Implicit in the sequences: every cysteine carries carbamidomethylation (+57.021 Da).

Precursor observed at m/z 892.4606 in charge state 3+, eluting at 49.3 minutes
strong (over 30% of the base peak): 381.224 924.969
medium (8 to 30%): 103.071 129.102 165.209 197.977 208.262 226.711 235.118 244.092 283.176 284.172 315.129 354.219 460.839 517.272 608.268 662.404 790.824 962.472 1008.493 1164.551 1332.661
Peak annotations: 129.102 (y1-H2O+), 235.118 (int. PH), 244.092 (b2+), 283.176 (y5++), 284.172 (y2+), 315.129 (b3+), 381.224 (y3+), 517.272 (int. PGKFS), 662.404 (y6+), 924.969 (y18++), 1008.493 (y9+), 1332.661 (y13+)
First choice: QDAQSLLAPGKFSPAGVEGCPALPHK (good, 90%)
PTMs: only the fixed ones; Calculated monoisotopic mass: 2674.3537 Da; Intensity explained: 69%; Bond coverage: 9 of 25; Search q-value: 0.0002; Taxon: Homo sapiens

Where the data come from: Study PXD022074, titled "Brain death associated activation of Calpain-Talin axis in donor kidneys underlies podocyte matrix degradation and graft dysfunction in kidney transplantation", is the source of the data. Taxonomy: Homo sapiens. Recorded for this sample: run type: fraction series; material: kidney cortex biopsy, pooled; fraction: gel slice 08. Proteins were subjected to digestion with trypsin. Instrument for these spectra: Q Exactive HF.